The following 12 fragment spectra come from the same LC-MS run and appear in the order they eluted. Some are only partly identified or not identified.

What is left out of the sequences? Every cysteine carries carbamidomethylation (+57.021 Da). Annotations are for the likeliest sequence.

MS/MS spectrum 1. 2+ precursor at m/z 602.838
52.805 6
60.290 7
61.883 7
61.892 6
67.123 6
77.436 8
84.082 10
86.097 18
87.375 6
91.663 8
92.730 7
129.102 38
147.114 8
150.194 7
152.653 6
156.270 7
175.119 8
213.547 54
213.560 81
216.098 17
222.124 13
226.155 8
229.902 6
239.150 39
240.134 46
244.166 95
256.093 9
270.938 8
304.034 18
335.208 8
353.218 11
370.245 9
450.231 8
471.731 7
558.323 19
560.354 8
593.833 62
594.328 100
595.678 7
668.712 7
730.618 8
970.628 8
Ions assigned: 147.114 y1 +K, 244.166 y2 +P, 558.323 y5 +SNL, 370.245 b3 +QKL, 129.102 y1-18, 226.155 y2-18, 239.150 b2-18, 240.134 b2-17, 353.218 b3-17, 593.833 precursor-18(2+), 594.328 precursor-17(2+), 84.082 imm. K-17, 86.097 imm. L/I
Leading candidate: QKLNYSNLPK (confidence 0.75) or none of these (confidence 0.25)

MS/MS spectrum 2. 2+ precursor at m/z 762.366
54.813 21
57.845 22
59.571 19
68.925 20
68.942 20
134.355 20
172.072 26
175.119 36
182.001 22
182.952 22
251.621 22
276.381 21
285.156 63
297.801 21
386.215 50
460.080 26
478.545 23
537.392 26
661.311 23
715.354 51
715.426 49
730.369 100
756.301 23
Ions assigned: none
Leading candidate: unassigned

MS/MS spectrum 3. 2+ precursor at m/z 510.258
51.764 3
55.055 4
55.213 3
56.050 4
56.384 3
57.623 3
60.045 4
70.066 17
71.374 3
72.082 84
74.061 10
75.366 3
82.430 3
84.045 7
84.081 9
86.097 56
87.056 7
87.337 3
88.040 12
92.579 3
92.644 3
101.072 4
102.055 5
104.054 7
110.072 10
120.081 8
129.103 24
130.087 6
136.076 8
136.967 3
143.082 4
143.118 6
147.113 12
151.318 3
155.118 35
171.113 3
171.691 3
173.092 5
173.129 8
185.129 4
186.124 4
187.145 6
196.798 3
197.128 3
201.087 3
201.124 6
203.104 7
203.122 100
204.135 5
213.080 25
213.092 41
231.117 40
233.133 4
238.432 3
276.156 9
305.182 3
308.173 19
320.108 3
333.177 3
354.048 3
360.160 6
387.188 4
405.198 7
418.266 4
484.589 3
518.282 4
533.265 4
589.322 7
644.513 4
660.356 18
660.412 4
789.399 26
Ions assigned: none
Leading candidate: unknown

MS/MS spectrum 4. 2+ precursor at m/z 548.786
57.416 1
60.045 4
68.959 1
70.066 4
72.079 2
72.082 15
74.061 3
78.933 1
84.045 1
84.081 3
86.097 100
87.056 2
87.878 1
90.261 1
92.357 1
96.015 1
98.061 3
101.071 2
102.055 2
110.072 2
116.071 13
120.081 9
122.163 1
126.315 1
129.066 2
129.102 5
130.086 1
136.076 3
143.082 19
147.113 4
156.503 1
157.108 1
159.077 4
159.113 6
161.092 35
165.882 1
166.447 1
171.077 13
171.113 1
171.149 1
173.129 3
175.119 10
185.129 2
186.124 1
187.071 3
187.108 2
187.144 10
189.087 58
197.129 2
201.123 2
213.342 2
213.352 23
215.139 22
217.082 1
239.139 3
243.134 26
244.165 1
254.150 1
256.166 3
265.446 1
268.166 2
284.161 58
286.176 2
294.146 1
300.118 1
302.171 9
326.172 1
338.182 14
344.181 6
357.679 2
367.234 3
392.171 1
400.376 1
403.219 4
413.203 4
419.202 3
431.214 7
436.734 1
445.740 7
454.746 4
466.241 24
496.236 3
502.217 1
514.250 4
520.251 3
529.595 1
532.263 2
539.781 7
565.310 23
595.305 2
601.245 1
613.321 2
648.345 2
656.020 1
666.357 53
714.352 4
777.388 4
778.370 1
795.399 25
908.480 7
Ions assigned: none
Leading candidate: not identified

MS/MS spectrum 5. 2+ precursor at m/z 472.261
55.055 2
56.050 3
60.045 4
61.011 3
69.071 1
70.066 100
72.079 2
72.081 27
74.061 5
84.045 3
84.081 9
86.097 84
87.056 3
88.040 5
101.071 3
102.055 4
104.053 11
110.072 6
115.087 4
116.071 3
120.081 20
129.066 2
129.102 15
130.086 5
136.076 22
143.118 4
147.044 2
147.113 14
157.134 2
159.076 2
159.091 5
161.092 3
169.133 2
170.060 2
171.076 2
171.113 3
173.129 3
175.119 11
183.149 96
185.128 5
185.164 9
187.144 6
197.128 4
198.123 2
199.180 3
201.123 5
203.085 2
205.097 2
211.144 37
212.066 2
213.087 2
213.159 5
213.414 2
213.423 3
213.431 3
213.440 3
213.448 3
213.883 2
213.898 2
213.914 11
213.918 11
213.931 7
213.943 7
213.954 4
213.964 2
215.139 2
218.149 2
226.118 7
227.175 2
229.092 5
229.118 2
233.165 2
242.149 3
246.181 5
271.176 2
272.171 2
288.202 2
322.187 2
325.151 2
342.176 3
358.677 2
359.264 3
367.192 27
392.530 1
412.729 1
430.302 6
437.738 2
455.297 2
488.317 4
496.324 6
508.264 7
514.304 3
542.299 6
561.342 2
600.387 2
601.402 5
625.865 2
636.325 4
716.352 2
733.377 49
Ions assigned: none
Leading candidate: no reliable match

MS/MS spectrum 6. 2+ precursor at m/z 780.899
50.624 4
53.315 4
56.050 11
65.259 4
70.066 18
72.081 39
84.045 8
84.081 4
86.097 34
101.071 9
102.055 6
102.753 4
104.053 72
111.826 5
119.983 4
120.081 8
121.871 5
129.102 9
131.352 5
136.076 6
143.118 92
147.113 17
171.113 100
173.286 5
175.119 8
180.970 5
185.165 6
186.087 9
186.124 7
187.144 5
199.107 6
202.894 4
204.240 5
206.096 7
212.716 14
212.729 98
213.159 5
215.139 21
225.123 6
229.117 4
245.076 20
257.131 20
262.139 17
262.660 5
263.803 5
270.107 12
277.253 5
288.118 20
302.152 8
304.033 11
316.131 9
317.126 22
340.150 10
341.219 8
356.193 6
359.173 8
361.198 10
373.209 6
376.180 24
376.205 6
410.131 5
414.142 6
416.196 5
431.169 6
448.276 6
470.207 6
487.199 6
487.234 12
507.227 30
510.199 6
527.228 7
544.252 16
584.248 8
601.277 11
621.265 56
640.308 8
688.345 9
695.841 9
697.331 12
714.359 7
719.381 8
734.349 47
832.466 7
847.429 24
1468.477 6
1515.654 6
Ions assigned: none
Leading candidate: unknown

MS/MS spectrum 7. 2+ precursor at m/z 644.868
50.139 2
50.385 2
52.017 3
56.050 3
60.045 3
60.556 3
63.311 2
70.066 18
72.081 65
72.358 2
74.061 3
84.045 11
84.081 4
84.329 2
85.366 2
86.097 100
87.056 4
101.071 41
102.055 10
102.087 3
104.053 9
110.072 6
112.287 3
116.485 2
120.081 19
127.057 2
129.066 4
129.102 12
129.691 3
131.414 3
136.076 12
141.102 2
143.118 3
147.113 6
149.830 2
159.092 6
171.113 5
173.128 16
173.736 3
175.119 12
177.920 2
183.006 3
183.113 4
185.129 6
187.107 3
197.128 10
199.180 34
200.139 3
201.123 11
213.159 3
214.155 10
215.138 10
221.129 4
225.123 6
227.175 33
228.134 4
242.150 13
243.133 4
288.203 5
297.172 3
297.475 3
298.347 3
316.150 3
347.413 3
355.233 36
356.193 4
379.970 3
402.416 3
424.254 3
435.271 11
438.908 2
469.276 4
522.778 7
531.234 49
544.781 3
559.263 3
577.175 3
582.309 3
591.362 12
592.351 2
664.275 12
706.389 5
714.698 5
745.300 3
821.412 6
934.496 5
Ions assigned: none
Leading candidate: unknown

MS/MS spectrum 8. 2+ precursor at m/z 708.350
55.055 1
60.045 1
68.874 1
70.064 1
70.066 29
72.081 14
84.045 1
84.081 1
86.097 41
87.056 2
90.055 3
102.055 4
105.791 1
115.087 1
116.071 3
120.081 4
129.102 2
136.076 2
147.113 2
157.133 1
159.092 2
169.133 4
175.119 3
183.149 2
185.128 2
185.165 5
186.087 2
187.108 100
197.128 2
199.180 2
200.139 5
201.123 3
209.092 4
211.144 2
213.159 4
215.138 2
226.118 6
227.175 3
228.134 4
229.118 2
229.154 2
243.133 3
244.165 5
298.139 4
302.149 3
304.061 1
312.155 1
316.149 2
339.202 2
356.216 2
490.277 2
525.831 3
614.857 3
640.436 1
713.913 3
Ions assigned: none
Leading candidate: unassigned

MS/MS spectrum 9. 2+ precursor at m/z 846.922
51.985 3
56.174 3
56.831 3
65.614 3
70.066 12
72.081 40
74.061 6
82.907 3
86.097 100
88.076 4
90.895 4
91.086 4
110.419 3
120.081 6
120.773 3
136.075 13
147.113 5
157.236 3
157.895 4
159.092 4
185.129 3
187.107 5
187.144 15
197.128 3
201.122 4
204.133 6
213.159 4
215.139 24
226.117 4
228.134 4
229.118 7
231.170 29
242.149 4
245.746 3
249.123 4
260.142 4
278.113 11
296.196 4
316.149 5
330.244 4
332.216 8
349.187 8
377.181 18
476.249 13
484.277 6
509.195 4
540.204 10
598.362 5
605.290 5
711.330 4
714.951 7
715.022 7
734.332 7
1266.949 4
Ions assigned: none
Leading candidate: no peptide assigned

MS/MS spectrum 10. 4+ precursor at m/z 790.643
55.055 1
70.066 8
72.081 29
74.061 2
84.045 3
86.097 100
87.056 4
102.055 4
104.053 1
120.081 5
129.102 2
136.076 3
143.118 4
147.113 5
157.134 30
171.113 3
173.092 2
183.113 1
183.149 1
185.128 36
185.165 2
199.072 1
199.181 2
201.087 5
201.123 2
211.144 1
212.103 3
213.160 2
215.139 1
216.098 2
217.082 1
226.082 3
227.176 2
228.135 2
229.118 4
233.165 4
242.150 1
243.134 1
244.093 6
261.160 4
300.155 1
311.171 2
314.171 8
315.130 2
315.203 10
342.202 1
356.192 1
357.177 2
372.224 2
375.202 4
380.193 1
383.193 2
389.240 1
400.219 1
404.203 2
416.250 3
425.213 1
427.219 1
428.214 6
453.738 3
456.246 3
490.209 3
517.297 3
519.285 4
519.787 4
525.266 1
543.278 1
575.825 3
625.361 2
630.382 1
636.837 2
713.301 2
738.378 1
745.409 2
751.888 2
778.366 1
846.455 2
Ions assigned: none
Leading candidate: none found

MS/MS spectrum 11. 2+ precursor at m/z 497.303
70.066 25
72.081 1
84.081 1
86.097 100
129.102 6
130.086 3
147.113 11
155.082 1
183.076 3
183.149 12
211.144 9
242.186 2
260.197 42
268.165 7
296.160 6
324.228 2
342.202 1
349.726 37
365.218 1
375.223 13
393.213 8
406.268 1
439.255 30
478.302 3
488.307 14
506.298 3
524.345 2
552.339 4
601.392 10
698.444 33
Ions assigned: 147.113 y1 +K, 260.197 y2 +I, 129.102 y1-18, 130.086 y1-17, 242.186 y2-18, 70.066 imm. P, 84.081 imm. K-17, 86.097 imm. L/I
Leading candidate: RQKSPHIK (confidence 0.30) or none of these (confidence 0.70)

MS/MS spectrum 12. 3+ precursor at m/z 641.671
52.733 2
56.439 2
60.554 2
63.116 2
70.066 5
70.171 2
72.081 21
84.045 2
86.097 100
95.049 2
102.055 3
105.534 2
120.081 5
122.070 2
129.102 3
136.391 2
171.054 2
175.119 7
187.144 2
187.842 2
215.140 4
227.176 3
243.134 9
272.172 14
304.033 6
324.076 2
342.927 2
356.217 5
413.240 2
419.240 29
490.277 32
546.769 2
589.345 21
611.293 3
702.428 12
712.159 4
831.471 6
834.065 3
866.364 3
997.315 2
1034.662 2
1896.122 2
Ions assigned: none
Leading candidate: unidentified

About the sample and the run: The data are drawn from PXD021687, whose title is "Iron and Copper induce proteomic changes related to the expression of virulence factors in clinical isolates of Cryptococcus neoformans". Taxon: Cryptococcus neoformans VNI. Recorded for this sample: strain: clinical isolate 2807 (VNI); material: cytoplasmic protein extract of yeast cells; medium: minimal medium. Proteins were proteolysed with trypsin. The experiment used Q Exactive HF as its mass spectrometer.